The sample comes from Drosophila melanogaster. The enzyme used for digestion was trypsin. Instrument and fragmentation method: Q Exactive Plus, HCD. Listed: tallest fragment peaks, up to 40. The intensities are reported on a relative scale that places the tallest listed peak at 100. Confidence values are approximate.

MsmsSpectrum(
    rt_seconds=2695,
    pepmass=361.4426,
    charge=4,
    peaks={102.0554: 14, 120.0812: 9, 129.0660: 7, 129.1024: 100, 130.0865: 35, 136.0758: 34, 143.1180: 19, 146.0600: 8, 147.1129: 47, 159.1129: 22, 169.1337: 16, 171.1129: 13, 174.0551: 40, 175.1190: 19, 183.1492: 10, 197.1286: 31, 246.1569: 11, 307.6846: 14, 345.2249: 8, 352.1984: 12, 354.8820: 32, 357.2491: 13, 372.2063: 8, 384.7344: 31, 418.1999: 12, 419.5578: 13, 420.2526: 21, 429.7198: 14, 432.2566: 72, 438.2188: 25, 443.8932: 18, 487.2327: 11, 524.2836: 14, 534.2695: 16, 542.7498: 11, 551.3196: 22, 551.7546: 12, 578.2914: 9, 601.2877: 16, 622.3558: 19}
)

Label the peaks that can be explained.
102.06: imm(E)
129.10: y1-H2O
130.09: y1-NH3
147.11: y1
307.68: y5^2+
372.21: y6^2+
429.72: y7^2+
443.89: y11^3+
487.23: y8^2+
542.75: y9-H2O^2+
551.75: y9^2+
601.29: y10^2+

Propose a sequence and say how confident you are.
#1 LKVEDDEDRPVK (prob. 99%)

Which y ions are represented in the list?
y1, y5, y6, y7, y8, y9, y10 and y11.

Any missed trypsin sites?
1, on the C-terminal side of K2.

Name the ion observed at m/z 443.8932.
It is y11^3+ at m/z 443.8932: the last 11 residues (KVEDDEDRPVK), charge 3+.